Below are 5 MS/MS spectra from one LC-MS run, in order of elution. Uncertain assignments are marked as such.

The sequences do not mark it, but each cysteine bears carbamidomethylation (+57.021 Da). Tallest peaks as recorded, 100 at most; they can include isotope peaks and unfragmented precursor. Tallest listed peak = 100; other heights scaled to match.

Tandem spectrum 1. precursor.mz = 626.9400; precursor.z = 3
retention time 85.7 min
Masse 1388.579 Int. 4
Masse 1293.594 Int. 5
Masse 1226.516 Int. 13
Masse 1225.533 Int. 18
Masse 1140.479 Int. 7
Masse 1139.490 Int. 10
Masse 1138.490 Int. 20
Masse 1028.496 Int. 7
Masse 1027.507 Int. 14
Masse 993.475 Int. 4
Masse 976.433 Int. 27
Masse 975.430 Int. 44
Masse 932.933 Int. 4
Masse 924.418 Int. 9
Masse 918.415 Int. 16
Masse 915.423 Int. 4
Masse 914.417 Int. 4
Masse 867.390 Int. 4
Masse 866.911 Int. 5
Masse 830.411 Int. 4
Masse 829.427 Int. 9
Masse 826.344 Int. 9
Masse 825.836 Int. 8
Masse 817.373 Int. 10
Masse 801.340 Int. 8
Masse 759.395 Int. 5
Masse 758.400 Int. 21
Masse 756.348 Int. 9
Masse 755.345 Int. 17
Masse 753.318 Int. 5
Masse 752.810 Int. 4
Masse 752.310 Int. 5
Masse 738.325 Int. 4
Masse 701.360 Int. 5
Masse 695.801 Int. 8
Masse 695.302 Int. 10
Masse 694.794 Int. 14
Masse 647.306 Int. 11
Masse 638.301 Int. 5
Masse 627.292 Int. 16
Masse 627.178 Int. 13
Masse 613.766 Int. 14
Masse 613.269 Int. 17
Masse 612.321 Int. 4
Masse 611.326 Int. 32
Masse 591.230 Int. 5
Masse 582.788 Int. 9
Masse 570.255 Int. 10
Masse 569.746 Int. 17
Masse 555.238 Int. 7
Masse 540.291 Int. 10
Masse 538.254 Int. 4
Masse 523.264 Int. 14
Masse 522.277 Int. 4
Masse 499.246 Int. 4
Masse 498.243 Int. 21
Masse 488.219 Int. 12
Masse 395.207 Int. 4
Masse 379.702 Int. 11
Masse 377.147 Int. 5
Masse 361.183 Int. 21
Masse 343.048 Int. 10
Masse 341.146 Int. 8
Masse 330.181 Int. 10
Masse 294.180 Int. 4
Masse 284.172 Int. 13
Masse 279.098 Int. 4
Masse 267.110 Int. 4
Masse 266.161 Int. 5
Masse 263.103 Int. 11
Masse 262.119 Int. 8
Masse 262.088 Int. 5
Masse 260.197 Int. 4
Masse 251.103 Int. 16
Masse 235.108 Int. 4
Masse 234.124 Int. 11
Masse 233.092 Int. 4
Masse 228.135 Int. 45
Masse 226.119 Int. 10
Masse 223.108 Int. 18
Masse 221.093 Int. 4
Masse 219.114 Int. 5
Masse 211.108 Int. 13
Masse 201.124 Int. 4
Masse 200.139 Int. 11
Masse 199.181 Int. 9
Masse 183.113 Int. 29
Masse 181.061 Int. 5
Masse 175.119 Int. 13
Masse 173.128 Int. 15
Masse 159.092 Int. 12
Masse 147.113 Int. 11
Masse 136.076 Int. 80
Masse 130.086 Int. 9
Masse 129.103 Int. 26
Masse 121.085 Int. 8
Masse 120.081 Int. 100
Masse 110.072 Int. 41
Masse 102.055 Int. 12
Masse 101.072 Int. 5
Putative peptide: LNFDYSYGYQEHGER selected as M+1
ID confidence: good
Also possible: nothing close
Labelled peaks:
m/z 101.072: immonium Q
m/z 102.055: immonium E
m/z 110.072: immonium H
m/z 120.081: immonium F
m/z 121.085: immonium F isotope
m/z 136.076: immonium Y
m/z 175.119: y1
m/z 200.139: a2
m/z 211.108: b2-NH3
m/z 221.093: internal YG
m/z 223.108: internal YS-CO
m/z 228.135: b2
m/z 233.092: internal YS-H2O
m/z 234.124: internal NF-CO
m/z 235.108: internal FD-CO
m/z 251.103: internal YS
m/z 262.119: internal NF
m/z 263.103: internal FD
m/z 267.110: internal EH
m/z 279.098: internal DY
m/z 361.183: y3
m/z 377.147: internal NFD
m/z 488.219: y8(2+)
m/z 498.243: y4
m/z 499.246: y4 isotope
m/z 569.746: y9(2+)
m/z 613.269: y10(2+)
m/z 613.766: y10(2+) isotope
m/z 694.794: y11(2+)
m/z 695.302: y11(2+) isotope
m/z 695.801: y11(2+) 2nd isotope
m/z 738.325: y6-NH3
m/z 752.310: y12(2+)
m/z 752.810: y12(2+) isotope
m/z 753.318: y12(2+) 2nd isotope
m/z 755.345: y6
m/z 756.348: y6 isotope
m/z 825.836: y13(2+)
m/z 826.344: y13(2+) isotope
m/z 918.415: y7
m/z 975.430: y8
m/z 976.433: y8 isotope
m/z 1138.490: y9
m/z 1139.490: y9 isotope
m/z 1225.533: y10
m/z 1388.579: y11

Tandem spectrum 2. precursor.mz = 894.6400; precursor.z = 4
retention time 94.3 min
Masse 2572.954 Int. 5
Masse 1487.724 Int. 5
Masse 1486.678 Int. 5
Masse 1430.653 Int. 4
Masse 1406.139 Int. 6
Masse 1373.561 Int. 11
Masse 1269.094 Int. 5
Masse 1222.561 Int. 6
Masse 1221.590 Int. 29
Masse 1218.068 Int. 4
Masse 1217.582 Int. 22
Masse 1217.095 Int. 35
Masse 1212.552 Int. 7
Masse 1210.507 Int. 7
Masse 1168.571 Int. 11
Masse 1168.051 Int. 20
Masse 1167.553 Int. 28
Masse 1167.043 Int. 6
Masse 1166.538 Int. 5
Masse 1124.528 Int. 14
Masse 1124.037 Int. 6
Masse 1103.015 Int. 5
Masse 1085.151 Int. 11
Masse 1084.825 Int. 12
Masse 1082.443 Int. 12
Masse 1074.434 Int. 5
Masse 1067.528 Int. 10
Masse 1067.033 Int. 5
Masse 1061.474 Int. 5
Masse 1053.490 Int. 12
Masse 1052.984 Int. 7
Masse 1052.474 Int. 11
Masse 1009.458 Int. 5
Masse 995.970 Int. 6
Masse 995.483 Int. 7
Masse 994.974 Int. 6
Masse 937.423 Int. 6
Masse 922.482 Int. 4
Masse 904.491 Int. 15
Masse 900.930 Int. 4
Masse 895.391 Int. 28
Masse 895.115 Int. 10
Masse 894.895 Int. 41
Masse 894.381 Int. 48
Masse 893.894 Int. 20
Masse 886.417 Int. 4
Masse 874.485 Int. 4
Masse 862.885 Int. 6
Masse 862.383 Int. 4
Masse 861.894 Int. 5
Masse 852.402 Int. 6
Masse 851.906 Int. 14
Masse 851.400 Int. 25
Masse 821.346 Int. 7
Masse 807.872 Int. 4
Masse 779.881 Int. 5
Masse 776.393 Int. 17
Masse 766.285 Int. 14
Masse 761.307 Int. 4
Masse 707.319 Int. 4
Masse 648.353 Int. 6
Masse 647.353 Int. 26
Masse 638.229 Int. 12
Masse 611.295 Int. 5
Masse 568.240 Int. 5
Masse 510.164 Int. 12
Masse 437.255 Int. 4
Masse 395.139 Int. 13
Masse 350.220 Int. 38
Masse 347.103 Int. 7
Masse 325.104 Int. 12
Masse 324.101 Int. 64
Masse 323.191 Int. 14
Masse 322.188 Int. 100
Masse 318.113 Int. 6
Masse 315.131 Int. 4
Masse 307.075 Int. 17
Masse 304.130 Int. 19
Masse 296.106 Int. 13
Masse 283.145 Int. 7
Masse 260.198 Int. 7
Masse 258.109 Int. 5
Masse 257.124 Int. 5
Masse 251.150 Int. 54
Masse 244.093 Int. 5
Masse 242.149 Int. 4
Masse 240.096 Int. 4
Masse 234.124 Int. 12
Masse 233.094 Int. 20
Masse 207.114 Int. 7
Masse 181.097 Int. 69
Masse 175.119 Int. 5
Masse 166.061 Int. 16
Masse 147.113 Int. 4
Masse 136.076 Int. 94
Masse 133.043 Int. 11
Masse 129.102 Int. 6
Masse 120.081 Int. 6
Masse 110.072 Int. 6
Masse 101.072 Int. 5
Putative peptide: YCADQQPEN[Deamidated]HEVDTSVSGAGCTTYKEPLDFR
ID confidence: good
Also possible: YCADQQPENHEVDTSVSGAGCTTYKEPLDFR selected as M+1, speculative
Either deamidation, or the instrument picked a heavier isotope.
Mass error: +1.6 ppm
Labelled peaks (top candidate):
m/z 101.072: immonium Q
m/z 110.072: immonium H
m/z 120.081: immonium F
m/z 133.043: immonium C(cam)
m/z 136.076: immonium Y
m/z 175.119: y1
m/z 244.093: internal DQ
m/z 257.124: internal QQ
m/z 296.106: a2
m/z 315.131: internal ADQ
m/z 322.188: y2
m/z 323.191: y2 isotope
m/z 324.101: b2
m/z 325.104: b2 isotope
m/z 347.103: internal CAD
m/z 395.139: b3
m/z 510.164: b4
m/z 638.229: b5
m/z 647.353: y5
m/z 648.353: y5 isotope
m/z 766.285: b6
m/z 776.393: y6
m/z 807.872: y14(2+)
m/z 851.400: y15(2+)
m/z 851.906: y15(2+) isotope
m/z 852.402: y15(2+) 2nd isotope
m/z 900.930: y16(2+)
m/z 904.491: y7
m/z 937.423: y25(3+)
m/z 994.974: y18(2+)
m/z 995.483: y18(2+) isotope
m/z 1052.474: y19(2+)
m/z 1052.984: y19(2+) isotope
m/z 1053.490: y19(2+) 2nd isotope
m/z 1084.825: y29(3+)
m/z 1085.151: y29(3+) isotope
m/z 1166.538: y21(2+)
m/z 1167.043: y21(2+) isotope

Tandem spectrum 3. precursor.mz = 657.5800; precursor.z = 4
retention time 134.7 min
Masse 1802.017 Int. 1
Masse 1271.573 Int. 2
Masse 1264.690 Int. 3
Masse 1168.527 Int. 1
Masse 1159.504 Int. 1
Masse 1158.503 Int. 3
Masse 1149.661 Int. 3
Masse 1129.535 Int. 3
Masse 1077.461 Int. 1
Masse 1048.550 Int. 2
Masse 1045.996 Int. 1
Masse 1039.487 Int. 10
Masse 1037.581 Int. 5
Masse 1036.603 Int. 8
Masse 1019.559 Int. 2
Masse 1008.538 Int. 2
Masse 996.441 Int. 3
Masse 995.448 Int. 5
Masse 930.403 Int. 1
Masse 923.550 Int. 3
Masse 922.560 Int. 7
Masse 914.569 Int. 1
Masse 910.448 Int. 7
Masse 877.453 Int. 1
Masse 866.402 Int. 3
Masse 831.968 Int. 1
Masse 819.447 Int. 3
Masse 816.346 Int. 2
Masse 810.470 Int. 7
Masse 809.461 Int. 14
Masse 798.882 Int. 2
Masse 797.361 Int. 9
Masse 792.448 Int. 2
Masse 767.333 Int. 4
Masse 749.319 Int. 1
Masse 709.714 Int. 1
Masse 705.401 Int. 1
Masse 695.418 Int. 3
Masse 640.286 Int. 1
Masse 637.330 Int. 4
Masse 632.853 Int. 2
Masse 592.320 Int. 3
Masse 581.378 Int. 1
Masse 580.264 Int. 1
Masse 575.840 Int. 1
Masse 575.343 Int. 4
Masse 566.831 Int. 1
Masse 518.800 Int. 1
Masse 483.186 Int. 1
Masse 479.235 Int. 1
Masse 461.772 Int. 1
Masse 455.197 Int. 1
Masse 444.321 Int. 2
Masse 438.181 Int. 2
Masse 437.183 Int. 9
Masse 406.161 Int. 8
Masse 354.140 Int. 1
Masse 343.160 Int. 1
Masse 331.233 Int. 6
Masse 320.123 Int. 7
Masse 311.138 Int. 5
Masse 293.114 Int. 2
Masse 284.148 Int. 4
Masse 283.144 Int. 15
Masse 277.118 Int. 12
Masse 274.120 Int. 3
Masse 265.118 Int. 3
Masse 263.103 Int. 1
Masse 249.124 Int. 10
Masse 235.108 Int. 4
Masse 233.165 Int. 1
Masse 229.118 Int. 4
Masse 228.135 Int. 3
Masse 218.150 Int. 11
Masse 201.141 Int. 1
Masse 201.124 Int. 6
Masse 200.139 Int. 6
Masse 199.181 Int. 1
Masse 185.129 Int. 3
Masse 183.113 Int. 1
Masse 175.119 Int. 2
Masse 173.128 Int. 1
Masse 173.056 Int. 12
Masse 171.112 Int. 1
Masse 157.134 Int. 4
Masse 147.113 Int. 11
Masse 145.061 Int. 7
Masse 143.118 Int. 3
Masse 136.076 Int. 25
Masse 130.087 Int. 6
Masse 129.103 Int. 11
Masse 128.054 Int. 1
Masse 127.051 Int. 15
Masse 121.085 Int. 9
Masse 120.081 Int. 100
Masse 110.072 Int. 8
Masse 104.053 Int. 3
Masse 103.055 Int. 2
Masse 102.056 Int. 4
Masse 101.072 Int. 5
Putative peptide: GDFYESEHGIN[Deamidated]IDLNINNHLIAK
ID confidence: tentative
Also possible: GDFYESEHGINIDLNINNHLIAK selected as M+1, tentative
Either deamidation, or the instrument picked a heavier isotope.
Labelled peaks (top candidate):
m/z 102.056: immonium E
m/z 110.072: immonium H
m/z 120.081: immonium F
m/z 121.085: immonium F isotope
m/z 129.103: y1-H2O
m/z 130.087: y1-NH3
m/z 136.076: immonium Y
m/z 143.118: internal GI-CO
m/z 145.061: a2
m/z 147.113: y1
m/z 157.134: internal IA-CO
m/z 171.112: internal GI
m/z 173.056: b2
m/z 185.129: internal IA
m/z 200.139: y2-H2O
m/z 201.124: y2-NH3
m/z 201.141: y2-H2O isotope
m/z 218.150: y2
m/z 228.135: internal LN
m/z 229.118: internal IN[Deamidated]
m/z 235.108: internal DF-CO
m/z 263.103: internal DF
m/z 265.118: internal YE-CO
m/z 283.144: internal FY-CO
m/z 284.148: internal FY-CO isotope
m/z 293.114: internal YE
m/z 311.138: internal FY
m/z 320.123: b3
m/z 331.233: y3
m/z 343.160: internal DLN
m/z 354.140: internal SEH
m/z 444.321: y4
m/z 455.197: a4
m/z 461.772: y8(2+)
m/z 479.235: internal INNH
m/z 483.186: b4
m/z 518.800: y9(2+)
m/z 566.831: y10-NH3(2+)
m/z 575.343: y10(2+)
m/z 575.840: y10(2+) isotope
m/z 581.378: y5
m/z 632.853: y11(2+)
m/z 695.418: y6
m/z 792.448: y7-NH3
m/z 809.461: y7
m/z 810.470: y7 isotope
m/z 831.968: y15(2+)
m/z 922.560: y8
m/z 1008.538: y18(2+)
m/z 1019.559: y9-NH3
m/z 1036.603: y9
m/z 1149.661: y10
m/z 1264.690: y11

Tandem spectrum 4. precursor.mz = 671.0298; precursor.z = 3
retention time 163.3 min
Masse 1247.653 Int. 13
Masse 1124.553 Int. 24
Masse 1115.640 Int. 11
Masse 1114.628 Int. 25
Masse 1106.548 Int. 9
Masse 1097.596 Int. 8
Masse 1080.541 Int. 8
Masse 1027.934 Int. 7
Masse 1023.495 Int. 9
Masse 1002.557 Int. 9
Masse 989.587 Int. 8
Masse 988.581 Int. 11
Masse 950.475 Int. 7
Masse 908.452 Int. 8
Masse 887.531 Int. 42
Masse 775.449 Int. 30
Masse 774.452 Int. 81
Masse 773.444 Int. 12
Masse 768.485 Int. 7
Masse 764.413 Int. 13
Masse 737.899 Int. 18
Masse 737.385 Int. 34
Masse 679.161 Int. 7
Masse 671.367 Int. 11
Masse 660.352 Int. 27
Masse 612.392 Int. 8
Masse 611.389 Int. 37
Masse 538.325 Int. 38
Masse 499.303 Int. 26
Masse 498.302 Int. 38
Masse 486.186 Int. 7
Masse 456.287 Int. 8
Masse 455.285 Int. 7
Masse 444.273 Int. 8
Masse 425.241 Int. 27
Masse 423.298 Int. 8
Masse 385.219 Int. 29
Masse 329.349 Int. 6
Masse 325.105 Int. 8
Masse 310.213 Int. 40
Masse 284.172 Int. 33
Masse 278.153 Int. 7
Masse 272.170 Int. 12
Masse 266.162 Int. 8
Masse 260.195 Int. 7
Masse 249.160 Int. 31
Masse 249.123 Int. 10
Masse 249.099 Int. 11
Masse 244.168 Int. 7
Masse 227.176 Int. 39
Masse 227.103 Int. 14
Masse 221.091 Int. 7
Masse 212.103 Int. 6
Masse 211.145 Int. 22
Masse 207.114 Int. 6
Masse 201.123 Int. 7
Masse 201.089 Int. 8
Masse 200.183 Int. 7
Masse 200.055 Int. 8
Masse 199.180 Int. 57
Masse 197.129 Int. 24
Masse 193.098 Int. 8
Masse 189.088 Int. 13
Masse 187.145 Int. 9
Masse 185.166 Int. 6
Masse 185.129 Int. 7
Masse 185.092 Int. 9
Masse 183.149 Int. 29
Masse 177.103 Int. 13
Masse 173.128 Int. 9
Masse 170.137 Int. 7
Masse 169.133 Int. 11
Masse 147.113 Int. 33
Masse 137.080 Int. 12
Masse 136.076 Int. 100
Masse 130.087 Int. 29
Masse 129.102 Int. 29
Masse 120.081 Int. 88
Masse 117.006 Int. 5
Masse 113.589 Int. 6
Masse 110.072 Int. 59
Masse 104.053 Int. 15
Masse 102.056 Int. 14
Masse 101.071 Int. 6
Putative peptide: LPVIDPESGN[Deamidated]TLYILTHK
ID confidence: firm
Also possible: nothing close
Mass error: +0.1 ppm
Labelled peaks:
m/z 102.056: immonium E
m/z 110.072: immonium H
m/z 129.102: y1-H2O
m/z 130.087: y1-NH3
m/z 136.076: immonium Y
m/z 137.080: immonium Y isotope
m/z 147.113: y1
m/z 169.133: internal PV-CO
m/z 183.149: a2
m/z 197.129: internal PV
m/z 199.180: internal IL-CO
m/z 200.183: internal IL-CO isotope
m/z 211.145: b2
m/z 227.103: internal PE
m/z 227.176: internal IL
m/z 266.162: y2-H2O
m/z 284.172: y2
m/z 310.213: b3
m/z 385.219: y3
m/z 423.298: b4
m/z 425.241: internal PVID
m/z 444.273: y7(2+)
m/z 486.186: internal PESGN[Deamidated]
m/z 498.302: y4
m/z 499.303: y4 isotope
m/z 538.325: b5
m/z 611.389: y5
m/z 612.392: y5 isotope
m/z 737.385: y13(2+)
m/z 764.413: b7
m/z 774.452: y6
m/z 775.449: y6 isotope
m/z 887.531: y7
m/z 988.581: y8
m/z 989.587: y8 isotope
m/z 1023.495: b10
m/z 1106.548: b11-H2O
m/z 1124.553: b11
m/z 1247.653: y11

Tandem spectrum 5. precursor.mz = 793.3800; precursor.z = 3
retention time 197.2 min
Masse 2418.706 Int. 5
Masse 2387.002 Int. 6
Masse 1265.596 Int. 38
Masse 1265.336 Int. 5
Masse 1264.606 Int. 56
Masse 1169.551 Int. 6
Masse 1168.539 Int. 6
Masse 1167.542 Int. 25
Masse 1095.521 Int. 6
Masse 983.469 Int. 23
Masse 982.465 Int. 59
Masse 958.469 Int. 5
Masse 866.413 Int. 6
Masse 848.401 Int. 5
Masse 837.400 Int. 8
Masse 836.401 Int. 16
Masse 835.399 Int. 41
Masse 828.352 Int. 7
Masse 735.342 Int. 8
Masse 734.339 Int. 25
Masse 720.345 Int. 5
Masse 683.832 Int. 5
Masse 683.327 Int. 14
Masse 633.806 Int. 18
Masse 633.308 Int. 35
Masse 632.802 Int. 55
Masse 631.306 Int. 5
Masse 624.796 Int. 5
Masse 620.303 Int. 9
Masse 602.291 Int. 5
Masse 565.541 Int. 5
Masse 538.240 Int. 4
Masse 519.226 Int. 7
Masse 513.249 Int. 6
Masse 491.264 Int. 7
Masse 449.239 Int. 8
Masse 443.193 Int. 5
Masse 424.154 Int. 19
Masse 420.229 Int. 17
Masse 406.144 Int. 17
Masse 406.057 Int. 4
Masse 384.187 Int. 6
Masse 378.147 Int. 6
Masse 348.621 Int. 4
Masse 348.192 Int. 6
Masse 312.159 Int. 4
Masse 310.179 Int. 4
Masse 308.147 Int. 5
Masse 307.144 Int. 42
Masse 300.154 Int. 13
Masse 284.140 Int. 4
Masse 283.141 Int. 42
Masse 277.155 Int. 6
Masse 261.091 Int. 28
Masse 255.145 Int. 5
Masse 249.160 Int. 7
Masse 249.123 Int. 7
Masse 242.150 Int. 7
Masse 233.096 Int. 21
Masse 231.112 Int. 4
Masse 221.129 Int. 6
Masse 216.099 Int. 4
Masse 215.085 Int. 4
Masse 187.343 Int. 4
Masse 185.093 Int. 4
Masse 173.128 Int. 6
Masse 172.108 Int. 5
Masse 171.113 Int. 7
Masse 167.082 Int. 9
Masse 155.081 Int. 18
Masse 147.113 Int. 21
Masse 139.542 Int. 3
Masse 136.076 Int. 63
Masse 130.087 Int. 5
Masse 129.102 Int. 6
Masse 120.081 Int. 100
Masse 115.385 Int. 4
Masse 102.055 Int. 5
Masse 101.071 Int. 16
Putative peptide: EMYLQSLFTPGQFTNEALCK selected as M+1
ID confidence: good
Also possible: nothing close
Labelled peaks:
m/z 101.071: immonium Q
m/z 102.055: a1
m/z 120.081: immonium F
m/z 129.102: y1-H2O
m/z 130.087: y1-NH3
m/z 136.076: immonium Y
m/z 147.113: y1
m/z 155.081: internal PG
m/z 216.099: internal QS
m/z 221.129: internal FT-CO
m/z 231.112: internal FT-H2O
m/z 233.096: a2
m/z 242.150: internal LQ
m/z 249.123: internal FT
m/z 249.160: internal YL-CO
m/z 261.091: b2
m/z 277.155: internal YL
m/z 283.141: internal PGQ
m/z 307.144: y2
m/z 308.147: y2 isotope
m/z 348.192: internal SLF
m/z 384.187: internal TPGQ
m/z 406.144: b3-H2O
m/z 420.229: y3
m/z 424.154: b3
m/z 449.239: internal SLFT
m/z 491.264: y4
m/z 519.226: b4-H2O
m/z 602.291: y5-H2O
m/z 620.303: y5
m/z 632.802: y11(2+)
m/z 633.308: y11(2+) isotope
m/z 633.806: y11(2+) 2nd isotope
m/z 683.327: y12(2+)
m/z 683.832: y12(2+) isotope
m/z 835.399: y7
m/z 836.401: y7 isotope
m/z 837.400: y7 2nd isotope
m/z 982.465: y8
m/z 983.469: y8 isotope
m/z 1095.521: b9-H2O
m/z 1167.542: y10
m/z 1168.539: y10 isotope
m/z 1169.551: y10 2nd isotope
m/z 1264.606: y11

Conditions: Source organism: Homo sapiens. Proteins were proteolysed with trypsin. The fragmentation method was HCD.